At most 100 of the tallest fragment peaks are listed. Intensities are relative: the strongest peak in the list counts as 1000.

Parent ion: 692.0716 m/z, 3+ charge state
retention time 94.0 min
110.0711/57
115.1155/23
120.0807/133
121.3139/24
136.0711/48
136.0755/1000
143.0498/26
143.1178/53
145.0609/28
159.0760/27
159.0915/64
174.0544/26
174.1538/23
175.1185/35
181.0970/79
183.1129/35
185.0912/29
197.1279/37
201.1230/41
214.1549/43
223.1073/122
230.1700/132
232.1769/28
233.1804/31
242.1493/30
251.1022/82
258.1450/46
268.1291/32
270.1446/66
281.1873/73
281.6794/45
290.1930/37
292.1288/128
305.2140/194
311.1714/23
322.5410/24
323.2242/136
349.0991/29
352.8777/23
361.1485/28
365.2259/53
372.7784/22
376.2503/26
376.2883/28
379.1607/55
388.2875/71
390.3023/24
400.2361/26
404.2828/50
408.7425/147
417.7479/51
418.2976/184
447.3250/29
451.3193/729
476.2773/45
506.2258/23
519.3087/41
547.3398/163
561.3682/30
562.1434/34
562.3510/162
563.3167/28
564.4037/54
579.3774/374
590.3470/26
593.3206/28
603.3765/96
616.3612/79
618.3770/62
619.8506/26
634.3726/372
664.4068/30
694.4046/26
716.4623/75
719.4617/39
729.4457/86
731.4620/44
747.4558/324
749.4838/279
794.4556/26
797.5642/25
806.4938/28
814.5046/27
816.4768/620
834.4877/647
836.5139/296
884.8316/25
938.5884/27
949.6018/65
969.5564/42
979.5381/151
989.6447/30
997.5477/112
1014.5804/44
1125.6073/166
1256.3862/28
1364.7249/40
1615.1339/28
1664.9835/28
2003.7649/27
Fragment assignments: [(136.0755, "immonium Y"), (145.0609, "int. SG"), (183.1129, "int. SL-H2O"), (201.1230, "int. SL"), (214.1549, "int. QL-CO"), (223.1073, "int. SY-CO"), (242.1493, "int. QL"), (251.1022, "int. SY"), (258.1450, "int. LSG"), (281.6794, "y2-NH3^2+"), (290.1930, "y2^2+"), (292.1288, "int. YQ"), (305.2140, "tag ion"), (361.1485, "int. SYQ-H2O"), (379.1607, "int. SYQ"), (390.3023, "a1"), (418.2976, "b1"), (451.3193, "y1"), (547.3398, "b2"), (561.3682, "y2-H2O"), (562.3510, "y2-NH3"), (579.3774, "y2"), (616.3612, "b3-H2O"), (634.3726, "b3"), (719.4617, "a4"), (729.4457, "b4-H2O"), (747.4558, "b4"), (749.4838, "y4"), (806.4938, "a5"), (816.4768, "b5-H2O"), (834.4877, "b5"), (836.5139, "y5"), (949.6018, "y6"), (969.5564, "a6"), (979.5381, "b6-H2O"), (997.5477, "b6"), (1125.6073, "b7"), (1364.7249, "b10-H2O")]
Peptide candidates: {"(+304.21)-LESLSYQLSGLQK(+304.21)": "99%"}
Theoretical neutral mass: 2073.1967 Da
Error: -1.8 ppm
Cleavages seen: 11 of 12
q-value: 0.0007
Protein match: Lamin-B2 (LMNB2, Q03252)
Residues: 314-326

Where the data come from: Sample from Homo sapiens. Digestion enzyme: trypsin. Mass spectrometer: Orbitrap Exploris 480. Fragmentation method: HCD.